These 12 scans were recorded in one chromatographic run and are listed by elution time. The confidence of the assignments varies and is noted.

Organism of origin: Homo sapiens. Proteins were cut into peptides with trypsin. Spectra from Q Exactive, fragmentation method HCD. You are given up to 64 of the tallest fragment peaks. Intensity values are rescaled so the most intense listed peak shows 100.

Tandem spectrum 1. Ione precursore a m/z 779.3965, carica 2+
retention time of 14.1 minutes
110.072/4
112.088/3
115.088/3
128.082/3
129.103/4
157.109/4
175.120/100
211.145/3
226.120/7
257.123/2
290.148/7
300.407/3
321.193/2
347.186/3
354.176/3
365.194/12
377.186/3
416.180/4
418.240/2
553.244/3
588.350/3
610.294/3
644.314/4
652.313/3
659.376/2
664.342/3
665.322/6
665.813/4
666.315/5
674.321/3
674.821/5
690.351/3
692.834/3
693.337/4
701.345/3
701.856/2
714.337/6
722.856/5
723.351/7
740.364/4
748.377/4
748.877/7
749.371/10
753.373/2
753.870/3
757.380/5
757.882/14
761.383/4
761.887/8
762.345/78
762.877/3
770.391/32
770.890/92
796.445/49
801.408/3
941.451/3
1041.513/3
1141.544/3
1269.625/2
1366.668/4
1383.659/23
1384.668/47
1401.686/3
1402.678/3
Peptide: LPQQTGDHAGIKDR and a sodium ion in place of a proton (+21.982 Da), position not fixed by the fragments [good, 90%]
Matched peaks: 175.12: y1, 290.15: y2, 418.24: y3, 588.35: y5, 659.38: y6, 796.45: y7, 610.29: y11++, 674.32: y12++, 722.86: y13++, 211.15: b2, 762.35: b7, 1383.66: b13, 157.11: y1-H2O, 665.32: y12-H2O++, 665.81: y12-NH3++, 714.34: y13-NH3++, 321.19: b3-H2O, 770.39: parent-H2O++, 770.89: parent-NH3++, 226.12: int(PQ), 257.12: int(QQ), 354.18: int(PQQ), 110.07: immonium H, 112.09: immonium R-NH3, 666.32: y12-NH3++ M+1, 723.35: y13++ M+1

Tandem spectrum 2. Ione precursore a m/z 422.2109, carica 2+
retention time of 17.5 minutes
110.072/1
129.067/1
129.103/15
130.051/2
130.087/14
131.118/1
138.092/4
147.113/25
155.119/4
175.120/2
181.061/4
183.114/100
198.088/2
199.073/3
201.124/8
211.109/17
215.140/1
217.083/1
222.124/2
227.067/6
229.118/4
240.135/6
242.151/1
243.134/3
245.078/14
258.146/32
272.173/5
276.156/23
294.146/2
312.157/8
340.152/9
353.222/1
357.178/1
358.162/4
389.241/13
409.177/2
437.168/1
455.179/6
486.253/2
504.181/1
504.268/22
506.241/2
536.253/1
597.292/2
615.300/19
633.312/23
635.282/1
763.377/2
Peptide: EVED[Dehydrated]IEK [tentative, 50%] / EVE[Dehydrated]DIEK [speculative, 35%]
The peaks do not settle the modification site.
Matched peaks (best match): 147.11: y1, 276.16: y2, 389.24: y3, 486.25: y4, 615.30: y5, 229.12: b2, 358.16: b3, 455.18: b4, 129.10: y1-H2O, 130.09: y1-NH3, 258.15: y2-H2O, 597.29: y5-H2O, 211.11: b2-H2O, 340.15: b3-H2O, 437.17: b4-H2O, 201.12: a2, 199.07: int(ED[Dehydrated]-CO), 215.14: int(IE-CO), 227.07: int(ED[Dehydrated]), 243.13: int(IE)

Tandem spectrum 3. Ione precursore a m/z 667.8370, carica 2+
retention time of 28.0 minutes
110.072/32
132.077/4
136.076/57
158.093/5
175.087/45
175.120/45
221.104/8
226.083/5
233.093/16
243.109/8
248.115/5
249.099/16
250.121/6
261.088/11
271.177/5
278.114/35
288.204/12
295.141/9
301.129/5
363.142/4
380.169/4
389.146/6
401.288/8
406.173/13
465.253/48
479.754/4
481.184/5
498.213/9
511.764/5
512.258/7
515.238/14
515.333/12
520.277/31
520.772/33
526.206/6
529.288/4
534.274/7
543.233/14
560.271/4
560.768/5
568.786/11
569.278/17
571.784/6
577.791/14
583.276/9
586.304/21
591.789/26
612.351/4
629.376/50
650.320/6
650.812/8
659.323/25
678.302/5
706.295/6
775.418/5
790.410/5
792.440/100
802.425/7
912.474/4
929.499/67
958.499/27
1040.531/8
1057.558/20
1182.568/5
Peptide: YNQHYNNLLR [firm, 99%]
Mods: none; Theoretical neutral mass: 1333.6527 Da; Share of listed intensity explained: 69%; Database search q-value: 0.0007; Order not fixed by the main ion series: none
Matched peaks: 175.12: y1, 288.20: y2, 401.29: y3, 515.33: y4, 629.38: y5, 792.44: y6, 929.50: y7, 465.25: y7++, 1057.56: y8, 586.30: y9++, 278.11: b2, 406.17: b3, 543.23: b4, 706.30: b5, 158.09: y1-NH3, 271.18: y2-NH3, 612.35: y5-NH3, 775.42: y6-NH3, 912.47: y7-NH3, 1040.53: y8-NH3, 520.77: y8-NH3++, 577.79: y9-NH3++, 261.09: b2-NH3, 389.15: b3-NH3, 526.21: b4-NH3, 250.12: a2, 515.24: a4, 678.30: a5, 659.32: parent-NH3++, 243.11: int(NQ), 301.13: int(HY), 380.17: int(NQH), 110.07: immonium H, 136.08: immonium Y

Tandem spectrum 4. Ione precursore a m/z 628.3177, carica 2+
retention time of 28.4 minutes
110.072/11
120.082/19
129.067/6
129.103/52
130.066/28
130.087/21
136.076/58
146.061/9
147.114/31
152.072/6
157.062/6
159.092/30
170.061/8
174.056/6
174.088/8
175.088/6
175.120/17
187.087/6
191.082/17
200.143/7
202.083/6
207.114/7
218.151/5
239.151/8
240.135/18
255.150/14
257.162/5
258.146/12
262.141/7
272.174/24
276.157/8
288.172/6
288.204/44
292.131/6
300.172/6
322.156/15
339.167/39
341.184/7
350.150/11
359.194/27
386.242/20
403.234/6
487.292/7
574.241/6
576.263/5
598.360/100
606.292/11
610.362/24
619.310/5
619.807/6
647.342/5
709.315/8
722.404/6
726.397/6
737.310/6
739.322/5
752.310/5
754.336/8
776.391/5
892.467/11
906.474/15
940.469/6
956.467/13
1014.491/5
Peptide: WLSM[Oxidation]AQHPAAK [fair, 75%]
Matched peaks: 147.11: y1, 218.15: y2, 386.24: y4, 722.40: y7, 956.47: y9, 300.17: b2, 129.10: y1-H2O, 130.09: y1-NH3, 892.47: y9-CH4SO, 272.17: a2, 619.31: parent-H2O++, 619.81: parent-NH3++, 110.07: immonium H, 159.09: immonium W

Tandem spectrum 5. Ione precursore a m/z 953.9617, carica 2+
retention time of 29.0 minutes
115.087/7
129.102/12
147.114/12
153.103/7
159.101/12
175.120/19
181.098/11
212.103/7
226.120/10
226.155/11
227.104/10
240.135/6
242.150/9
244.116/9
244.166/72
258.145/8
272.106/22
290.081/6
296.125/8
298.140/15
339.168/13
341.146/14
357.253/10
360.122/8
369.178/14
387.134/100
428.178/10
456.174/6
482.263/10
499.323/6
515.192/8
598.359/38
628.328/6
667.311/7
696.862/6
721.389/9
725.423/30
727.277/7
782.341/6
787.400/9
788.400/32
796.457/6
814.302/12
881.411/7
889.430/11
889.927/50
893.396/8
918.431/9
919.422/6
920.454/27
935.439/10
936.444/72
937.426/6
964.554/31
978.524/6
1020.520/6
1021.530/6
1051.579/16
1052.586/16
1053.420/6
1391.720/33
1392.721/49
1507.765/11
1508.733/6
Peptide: GAPMDPTE[Carbamidomethyl]SPAAPEAALPK [speculative, 20%] / GAPM[Carbamidomethyl]DPTESPAAPEAALPK [speculative, 10%] / GAPMD[Carbamidomethyl]PTESPAAPEAALPK [speculative, 5%]
The peaks do not settle the modification site.
Matched peaks (best match): 147.11: y1, 244.17: y2, 357.25: y3, 499.32: y5, 725.42: y7, 796.46: y8, 964.55: y10, 1051.58: y11, 889.93: y17++, 226.12: b3, 129.10: y1-H2O, 226.16: y2-H2O, 881.41: y17-NH3++, 240.14: int(PAA), 298.14: int(APE), 369.18: int(AAPE), 482.26: int(PEAAL), 1052.59: y11 M+1

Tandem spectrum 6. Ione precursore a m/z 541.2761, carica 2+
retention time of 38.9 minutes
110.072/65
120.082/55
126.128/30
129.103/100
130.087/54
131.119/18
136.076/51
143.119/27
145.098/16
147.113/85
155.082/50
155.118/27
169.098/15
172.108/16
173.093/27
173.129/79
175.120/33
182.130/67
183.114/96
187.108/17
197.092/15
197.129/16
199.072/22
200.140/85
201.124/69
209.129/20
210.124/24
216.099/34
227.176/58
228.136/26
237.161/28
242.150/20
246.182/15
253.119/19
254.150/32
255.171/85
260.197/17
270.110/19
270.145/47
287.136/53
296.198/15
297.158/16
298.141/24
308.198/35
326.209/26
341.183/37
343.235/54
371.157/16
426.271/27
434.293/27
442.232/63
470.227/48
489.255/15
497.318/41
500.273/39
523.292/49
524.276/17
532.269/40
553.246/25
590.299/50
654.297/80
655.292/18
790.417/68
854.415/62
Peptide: QVSITC[Carbamidomethyl]M[Oxidation]VK [firm, 99%]
Mods: carbamidomethylation on C6 and oxidation on M7; Theoretical neutral mass: 1080.5308 Da; Share of listed intensity explained: 30%; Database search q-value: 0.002; Order not fixed by the main ion series: Q1-V2, S3-I4, C6-M7
Matched peaks: 147.11: y1, 246.18: y2, 553.25: y4, 654.30: y5, 854.42: y7, 228.14: b2, 129.10: y1-H2O, 130.09: y1-NH3, 489.26: y4-CH4SO, 590.30: y5-CH4SO, 790.42: y7-CH4SO, 210.12: b2-H2O, 297.16: b3-H2O, 298.14: b3-NH3, 200.14: a2, 532.27: parent-H2O++

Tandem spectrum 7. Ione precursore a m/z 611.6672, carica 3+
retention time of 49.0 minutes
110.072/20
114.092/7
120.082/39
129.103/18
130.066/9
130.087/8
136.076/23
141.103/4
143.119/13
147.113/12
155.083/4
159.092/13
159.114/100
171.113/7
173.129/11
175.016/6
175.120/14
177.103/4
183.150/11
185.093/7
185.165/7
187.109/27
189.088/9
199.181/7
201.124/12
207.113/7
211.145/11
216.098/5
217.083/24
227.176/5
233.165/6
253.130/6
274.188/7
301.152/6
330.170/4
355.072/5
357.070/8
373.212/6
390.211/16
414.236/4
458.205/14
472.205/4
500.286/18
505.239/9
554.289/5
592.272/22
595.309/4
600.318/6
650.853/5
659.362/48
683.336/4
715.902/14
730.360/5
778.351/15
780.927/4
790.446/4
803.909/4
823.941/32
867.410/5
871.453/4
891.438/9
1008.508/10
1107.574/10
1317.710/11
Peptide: SVSELPIVHRDWLN[Ammonia-loss]GK [tentative, 40%]
Matched peaks: 147.11: y1, 301.15: y3, 414.24: y4, 600.32: y5, 871.45: y7, 1008.51: y8, 1107.57: y9, 554.29: y9++, 1317.71: y11, 659.36: y11++, 715.90: y12++, 823.94: y14++, 187.11: b2, 129.10: y1-H2O, 130.09: y1-NH3, 650.85: y11-NH3++, 595.31: b6-H2O, 159.11: a2, 183.15: int(LP-CO), 189.09: int(SE-CO), 211.15: int(LP), 217.08: int(SE), 330.17: int(SEL), 110.07: immonium H, 159.09: immonium W

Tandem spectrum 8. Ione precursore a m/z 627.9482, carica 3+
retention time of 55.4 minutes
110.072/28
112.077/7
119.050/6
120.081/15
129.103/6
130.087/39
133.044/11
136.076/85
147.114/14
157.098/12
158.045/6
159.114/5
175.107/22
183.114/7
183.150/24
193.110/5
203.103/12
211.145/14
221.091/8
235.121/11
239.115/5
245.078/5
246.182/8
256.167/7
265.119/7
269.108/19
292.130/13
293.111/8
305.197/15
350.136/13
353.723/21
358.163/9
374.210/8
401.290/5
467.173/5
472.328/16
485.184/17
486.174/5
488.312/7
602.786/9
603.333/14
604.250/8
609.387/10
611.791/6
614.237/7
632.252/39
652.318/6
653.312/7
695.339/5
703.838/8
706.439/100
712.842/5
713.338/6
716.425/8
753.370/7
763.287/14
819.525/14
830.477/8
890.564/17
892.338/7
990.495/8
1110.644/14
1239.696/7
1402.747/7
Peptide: HMSEFMEC[Carbamidomethyl]NLN[Deamidated]ELVK [firm, 99%]
Mods: carbamidomethylation on C8 and deamidation on N11; Theoretical neutral mass: 1880.8107 Da; Share of listed intensity explained: 32%; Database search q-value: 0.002; Order not fixed by the main ion series: H1-M2, S3-E4, E12-L13
Matched peaks: 147.11: y1, 246.18: y2, 488.31: y4, 603.33: y5, 716.43: y6, 830.48: y7, 990.50: y8, 269.11: b2, 485.18: b4, 632.25: b5, 763.29: b6, 892.34: b7, 129.10: y1-H2O, 130.09: y1-NH3, 467.17: b4-H2O, 614.24: b5-H2O, 358.16: int(LN[Deamidated]E), 110.07: immonium H, 120.08: immonium F, 133.04: immonium C(cam)

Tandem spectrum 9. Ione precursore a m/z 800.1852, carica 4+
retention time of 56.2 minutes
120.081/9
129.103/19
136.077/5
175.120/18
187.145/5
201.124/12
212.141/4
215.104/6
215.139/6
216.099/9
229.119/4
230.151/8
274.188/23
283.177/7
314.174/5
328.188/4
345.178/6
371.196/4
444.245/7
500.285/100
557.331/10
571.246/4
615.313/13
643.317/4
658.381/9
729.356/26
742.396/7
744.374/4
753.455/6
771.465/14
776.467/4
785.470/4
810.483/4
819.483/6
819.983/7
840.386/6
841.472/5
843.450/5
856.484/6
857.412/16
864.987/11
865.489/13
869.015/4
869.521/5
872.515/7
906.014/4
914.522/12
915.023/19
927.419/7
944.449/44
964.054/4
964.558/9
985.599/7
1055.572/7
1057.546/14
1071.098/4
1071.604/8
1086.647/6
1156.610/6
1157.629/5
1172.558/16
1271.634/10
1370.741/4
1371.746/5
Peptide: TKDVLTITLTPK[Carbamidomethyl]VTC[Carbamidomethyl]VVVDISQNDPEVR [fair, 70%]
Matched peaks: 175.12: y1, 274.19: y2, 500.29: y4, 615.31: y5, 729.36: y6, 857.41: y7, 944.45: y8, 1172.56: y10, 1271.63: y11, 230.15: b2, 345.18: b3, 444.25: b4, 557.33: b5, 658.38: b6, 771.47: b7, 872.52: b8, 985.60: b9, 1086.65: b10, 864.99: b15++, 914.52: b16++, 964.05: b17++, 1071.10: b19++, 840.39: y7-NH3, 927.42: y8-NH3, 212.14: b2-H2O, 753.46: b7-H2O, 906.01: b16-NH3++, 187.15: int(LT-CO), 201.12: int(VT), 215.10: int(DV), 215.14: int(LT), 216.10: int(SQ), 229.12: int(DI), 283.18: int(PK[Carbamidomethyl]), 314.17: int(VVD), 328.19: int(DVL), 742.40: int(PK[Carbamidomethyl]VTC[Carbamidomethyl]V), 865.49: b15++ M+1, 915.02: b16++ M+1, 1071.60: b19++ M+1

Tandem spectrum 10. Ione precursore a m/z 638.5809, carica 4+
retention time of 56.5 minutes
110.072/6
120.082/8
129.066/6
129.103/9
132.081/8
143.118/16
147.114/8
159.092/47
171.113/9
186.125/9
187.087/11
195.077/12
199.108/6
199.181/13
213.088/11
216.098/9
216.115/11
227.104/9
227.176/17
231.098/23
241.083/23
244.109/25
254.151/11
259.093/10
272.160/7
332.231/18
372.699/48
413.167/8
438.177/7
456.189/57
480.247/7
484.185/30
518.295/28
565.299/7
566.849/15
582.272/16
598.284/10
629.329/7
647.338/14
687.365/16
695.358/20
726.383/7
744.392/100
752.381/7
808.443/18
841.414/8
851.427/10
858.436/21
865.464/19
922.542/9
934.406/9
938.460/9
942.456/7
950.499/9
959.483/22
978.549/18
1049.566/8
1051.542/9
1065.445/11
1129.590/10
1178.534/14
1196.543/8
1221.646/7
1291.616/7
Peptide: EEGWLAEHMLILGITNPEGEK[Carbamidomethyl]K [tentative, 40%]
Matched peaks: 147.11: y1, 332.23: y2, 518.30: y4, 647.34: y5, 744.39: y6, 372.70: y6++, 858.44: y7, 959.48: y8, 480.25: y8++, 1129.59: y10, 565.30: y10++, 259.09: b2, 1196.54: b10, 129.10: y1-H2O, 629.33: y5-H2O, 726.38: y6-H2O, 841.41: y7-NH3, 942.46: y8-NH3, 241.08: b2-H2O, 484.19: b4-H2O, 934.41: b8-H2O, 1065.45: b9-H2O, 1178.53: b10-H2O, 1291.62: b11-H2O, 231.10: a2, 143.12: int(LG-CO), 171.11: int(LG), 199.11: int(PE-CO), 199.18: int(LI-CO), 216.10: int(TN), 216.12: int(GW-CO), 227.10: int(PE), 227.18: int(LI), 244.11: int(GW), 254.15: int(GIT-H2O), 272.16: int(GIT), 413.17: int(PEGE), 598.28: int(PEGEK[Carbamidomethyl]), 110.07: immonium H, 159.09: immonium W

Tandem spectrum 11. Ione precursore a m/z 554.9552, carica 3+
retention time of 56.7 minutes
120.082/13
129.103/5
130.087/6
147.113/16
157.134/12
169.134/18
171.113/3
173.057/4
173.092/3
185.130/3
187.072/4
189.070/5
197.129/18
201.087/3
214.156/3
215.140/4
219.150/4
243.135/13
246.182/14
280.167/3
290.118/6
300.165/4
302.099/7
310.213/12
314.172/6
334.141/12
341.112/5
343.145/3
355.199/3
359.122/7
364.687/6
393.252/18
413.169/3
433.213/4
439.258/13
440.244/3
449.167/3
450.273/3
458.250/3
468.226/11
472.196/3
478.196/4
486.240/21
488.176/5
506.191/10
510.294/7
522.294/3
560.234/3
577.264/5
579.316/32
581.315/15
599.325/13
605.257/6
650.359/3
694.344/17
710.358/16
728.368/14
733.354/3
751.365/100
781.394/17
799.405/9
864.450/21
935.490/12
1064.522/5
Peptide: no confident match

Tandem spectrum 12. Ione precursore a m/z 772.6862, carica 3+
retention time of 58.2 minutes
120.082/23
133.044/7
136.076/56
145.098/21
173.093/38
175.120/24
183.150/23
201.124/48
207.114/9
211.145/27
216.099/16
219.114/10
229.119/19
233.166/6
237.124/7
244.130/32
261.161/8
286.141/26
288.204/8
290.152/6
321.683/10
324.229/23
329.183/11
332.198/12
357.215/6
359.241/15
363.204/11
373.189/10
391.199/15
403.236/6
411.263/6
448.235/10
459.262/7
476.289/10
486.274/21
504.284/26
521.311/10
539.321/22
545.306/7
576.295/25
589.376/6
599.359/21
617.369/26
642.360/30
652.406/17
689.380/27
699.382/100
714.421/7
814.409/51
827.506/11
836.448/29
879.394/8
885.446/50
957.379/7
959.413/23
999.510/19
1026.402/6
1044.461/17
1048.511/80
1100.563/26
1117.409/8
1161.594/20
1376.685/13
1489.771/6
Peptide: DLGLC[Carbamidomethyl]FDNC[Carbamidomethyl]VTYFLQC[Carbamidomethyl]LR with a sodium ion in place of a proton (+21.982 Da); the site is not settled [good, 90%]
Matched peaks: 175.12: y1, 288.20: y2, 448.24: y3, 576.30: y4, 689.38: y5, 836.45: y6, 999.51: y7, 1100.56: y8, 879.39: y13++, 959.41: y14++, 1044.46: y16++, 229.12: b2, 286.14: b3, 957.38: b8, 1117.41: b9, 201.12: a2, 120.08: immonium F, 133.04: immonium C(cam), 136.08: immonium Y